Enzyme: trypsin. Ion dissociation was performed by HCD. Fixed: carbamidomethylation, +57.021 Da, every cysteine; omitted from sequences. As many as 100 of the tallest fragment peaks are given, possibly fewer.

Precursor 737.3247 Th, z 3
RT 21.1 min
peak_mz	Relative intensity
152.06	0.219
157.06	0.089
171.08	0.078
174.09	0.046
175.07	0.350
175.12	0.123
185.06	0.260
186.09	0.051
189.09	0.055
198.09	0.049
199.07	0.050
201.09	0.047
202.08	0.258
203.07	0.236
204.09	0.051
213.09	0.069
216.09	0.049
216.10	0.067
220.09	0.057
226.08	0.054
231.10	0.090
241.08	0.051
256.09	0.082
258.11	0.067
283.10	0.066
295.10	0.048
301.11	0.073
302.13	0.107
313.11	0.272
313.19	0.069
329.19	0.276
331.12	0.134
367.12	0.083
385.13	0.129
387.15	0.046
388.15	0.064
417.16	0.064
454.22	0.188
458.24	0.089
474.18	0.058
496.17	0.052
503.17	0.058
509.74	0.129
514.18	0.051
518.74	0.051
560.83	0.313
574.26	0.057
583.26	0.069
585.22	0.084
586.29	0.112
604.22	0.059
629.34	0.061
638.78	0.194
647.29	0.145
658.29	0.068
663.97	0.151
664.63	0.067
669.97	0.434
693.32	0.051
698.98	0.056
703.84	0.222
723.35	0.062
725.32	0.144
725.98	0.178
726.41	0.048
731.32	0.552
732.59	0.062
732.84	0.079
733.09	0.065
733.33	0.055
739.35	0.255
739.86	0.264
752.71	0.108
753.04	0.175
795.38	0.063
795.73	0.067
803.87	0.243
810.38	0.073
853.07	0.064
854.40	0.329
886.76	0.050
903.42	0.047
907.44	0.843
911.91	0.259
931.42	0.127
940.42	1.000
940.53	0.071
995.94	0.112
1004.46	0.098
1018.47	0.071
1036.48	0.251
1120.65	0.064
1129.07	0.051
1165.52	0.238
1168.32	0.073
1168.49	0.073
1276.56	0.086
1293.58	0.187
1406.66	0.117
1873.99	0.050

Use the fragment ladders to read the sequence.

The precursor is at m/z 737.3247, its charge is 3+, and its neutral mass is 2208.952 Da.

y fragments, read from the C-terminus, starting with one water and one proton (19.018):
y1 175.12: +156.10 = R
y3 329.19: +154.07 = maybe G + P; order not shown
y4 458.24: +129.05 = E
y5 586.29: +128.05 = Q
y6 723.35: +137.06 = H
y7 810.38: +87.03 = S
y8 907.44: +97.06 = P
y9 1036.48: +129.04 = E
y10 1165.52: +129.04 = E
y11 1293.58: +128.06 = Q
y12 1406.66: +113.08 = L/I
Remainder from the last y ion to MH+: 803.30 = a stretch that the mass alone does not identify

b series (read from the N-terminus; start 1.007, a proton):
b2 203.07: +202.06 = maybe A + M, or D + S; order not shown
b3 331.12: +128.05 = Q
b4 388.15: +57.03 = G
b5 503.17: +115.02 = D
b6 604.22: +101.05 = T

Across the two ladders, b 604.22 to the complement of y 1406.66: 200.09 = maybe A + E; order not shown

Result: <202.06>QGDT<200.09>LQEEPSHQE<154.07>R, incomplete where a mass is shown. Each L may be isoleucine.

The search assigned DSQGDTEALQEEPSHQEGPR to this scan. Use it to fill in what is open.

DS weighs 202.059, for the gap of 202.06.
EA weighs 200.080, for the gap of 200.09.
GP weighs 154.074, for the gap of 154.07.
The peptide's calculated mass is 2208.952 Da.

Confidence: 99%
Assignments: y1+ = 175.12, y3+ = 329.19, y4+ = 458.24, y5+ = 586.29, y6+ = 723.35, y7+ = 810.38, y8+ = 907.44, y8++ = 454.22, y9+ = 1036.48, y9++ = 518.74, y10+ = 1165.52, y10++ = 583.26, y11+ = 1293.58, y11++ = 647.29, y12+ = 1406.66, y12++ = 703.84, y13++ = 739.35, y14++ = 803.87, y15++ = 854.40, y16++ = 911.91, y17++ = 940.42, y18++ = 1004.46, y18+++ = 669.97, y19+++ = 698.98, b2+ = 203.07, b3+ = 331.12, b4+ = 388.15, b5+ = 503.17, b6+ = 604.22, y9-H2O+ = 1018.47, y9-H2O++ = 509.74, y10-H2O++ = 574.26, y11-NH3+ = 1276.56, y11-NH3++ = 638.78, y17-H2O++ = 931.42, y18-NH3++ = 995.94, b2-H2O+ = 185.06, b3-H2O+ = 313.11, a2+ = 175.07, p-H2O+++ = 731.32, QG internal = 186.09, SQ-H2O internal = 198.09, EA internal = 201.09, TE-H2O internal = 213.09, SQ internal = 216.10, TE internal = 231.10, QE internal = 258.11, QGD internal = 301.11, TEA internal = 302.13, ALQ internal = 313.19, QEE internal = 387.15, DTEA internal = 417.16, y13++ isotope = 739.86